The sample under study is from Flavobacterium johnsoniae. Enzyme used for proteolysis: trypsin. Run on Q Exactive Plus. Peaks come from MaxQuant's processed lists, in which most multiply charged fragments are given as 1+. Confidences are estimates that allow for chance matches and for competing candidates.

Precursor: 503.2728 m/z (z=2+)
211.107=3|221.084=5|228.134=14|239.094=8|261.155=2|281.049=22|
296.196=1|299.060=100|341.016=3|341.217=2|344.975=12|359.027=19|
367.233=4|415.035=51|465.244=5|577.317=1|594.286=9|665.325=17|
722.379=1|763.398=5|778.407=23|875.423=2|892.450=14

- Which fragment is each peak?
  261.155 [y2 +NK] | 465.244 [y4 +GF] | 594.286 [y5 +E] | 665.325 [y6 +A] | 778.407 [y7 +L] | 892.450 [y8 +N] | 228.134 [b2 +IN] | 341.217 [b3 +L] | 875.423 [y8-NH3] | 211.107 [b2-NH3]

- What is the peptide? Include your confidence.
  - INLAEGFNK - secure

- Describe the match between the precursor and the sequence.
  Compared with the calculated m/z (503.2718), the error amounts to +1.9 ppm.

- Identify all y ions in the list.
  y2, y4, y5, y6, y7 and y8.

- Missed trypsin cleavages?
  No, none.